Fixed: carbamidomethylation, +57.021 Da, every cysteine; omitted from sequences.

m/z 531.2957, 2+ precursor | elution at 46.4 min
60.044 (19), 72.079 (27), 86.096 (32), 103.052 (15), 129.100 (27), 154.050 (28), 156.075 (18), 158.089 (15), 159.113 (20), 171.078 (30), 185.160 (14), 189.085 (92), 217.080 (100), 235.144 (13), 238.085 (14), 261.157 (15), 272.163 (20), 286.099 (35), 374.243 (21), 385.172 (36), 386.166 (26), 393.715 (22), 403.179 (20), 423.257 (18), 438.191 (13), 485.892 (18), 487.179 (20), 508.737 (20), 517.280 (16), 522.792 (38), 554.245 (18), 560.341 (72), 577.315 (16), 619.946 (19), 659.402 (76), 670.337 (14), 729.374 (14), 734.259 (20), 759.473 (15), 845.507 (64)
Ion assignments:
y2 +NK: 261.16
y3 +L: 374.24
y5 +SV: 560.34
y6 +V: 659.40
y8 +SV: 845.51
y8^2+: 423.26
b2 +SE: 217.08
b4 +SV: 403.18
y1-H2O: 129.10
y5-NH3^2+: 272.16
b3-H2O: 286.10
b4-H2O: 385.17
b7-H2O: 670.34
a1: 60.04
a2: 189.09
precursor-NH3^2+: 522.79
Imm-V: 72.08
Imm-L/I: 86.10
Candidate sequences:
* SESVVSVLNK, probability 99%
Mods: none; Chemical formula: C45H80N12O17; Monoisotopic mass: 1060.5764 Da; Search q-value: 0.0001; From protein: Uncharacterized protein (HFX_1464, I3R4L2); Order not shown by the fragments: S1-E2, S3-V4, S6-V7, N9-K10

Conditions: The sample was obtained from Haloferax mediterranei ATCC 33500. The sample: strain: R-4 (ATCC 33500); material: membrane fraction (detergent micelles); genotype: wild type; treatment: anaerobic with 50 mM nitrate (denitrifying); time: 6 days anaerobic incubation; medium: 20% salt water with 0.5% yeast extract; extract: Triton X-100 solubilised membrane proteins; method: reversed-phase peptide LC, positive ESI QTOF, Auto MS/MS. The digestion used trypsin. Precursor fragmentation: CID.